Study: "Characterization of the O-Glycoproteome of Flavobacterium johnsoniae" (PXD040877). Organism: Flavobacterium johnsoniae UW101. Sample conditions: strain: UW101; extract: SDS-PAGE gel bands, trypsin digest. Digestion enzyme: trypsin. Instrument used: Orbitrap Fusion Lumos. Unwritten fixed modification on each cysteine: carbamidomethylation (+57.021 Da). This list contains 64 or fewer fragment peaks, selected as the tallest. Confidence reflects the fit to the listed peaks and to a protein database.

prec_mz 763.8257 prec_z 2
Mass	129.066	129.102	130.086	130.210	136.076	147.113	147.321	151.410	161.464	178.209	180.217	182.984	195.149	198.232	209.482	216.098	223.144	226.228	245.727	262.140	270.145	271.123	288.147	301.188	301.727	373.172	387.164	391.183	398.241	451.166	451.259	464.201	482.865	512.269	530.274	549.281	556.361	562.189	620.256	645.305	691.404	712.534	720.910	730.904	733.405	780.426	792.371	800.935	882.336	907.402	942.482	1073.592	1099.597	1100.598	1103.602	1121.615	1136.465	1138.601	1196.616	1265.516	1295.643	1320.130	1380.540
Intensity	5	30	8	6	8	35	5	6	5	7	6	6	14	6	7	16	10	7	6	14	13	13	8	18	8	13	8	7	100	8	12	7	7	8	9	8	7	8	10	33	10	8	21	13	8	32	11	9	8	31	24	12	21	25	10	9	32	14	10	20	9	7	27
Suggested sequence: MRLEDFDNDEDK [0.99]
PTMs: none | Chemical formula: C62H95N17O26S | Error: +0.9 ppm | Explained intensity: 36% | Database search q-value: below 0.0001 | Protein: Cytokinin riboside 5'-monophosphate phosphoribohydrolase (Fjoh_4510, A5FBB5) | Protein positions: 1-12 | Species: Flavobacterium johnsoniae | Precursor neutral mass: 1525.637 Da | Residues the ladder does not order: M1-R2, L3-E4, N8-D9
Annotation: 129.102 y1-H2O, 130.086 y1-NH3, 147.113 y1, 262.140 y2, 271.123 b2-NH3, 288.147 b2, 373.172 y3-H2O, 391.183 y3, 512.269 b4-H2O, 530.274 b4, 620.256 y5, 645.305 b5, 792.371 b6, 882.336 y7, 907.402 b7, 1136.465 b9, 1265.516 b10, 1380.540 b11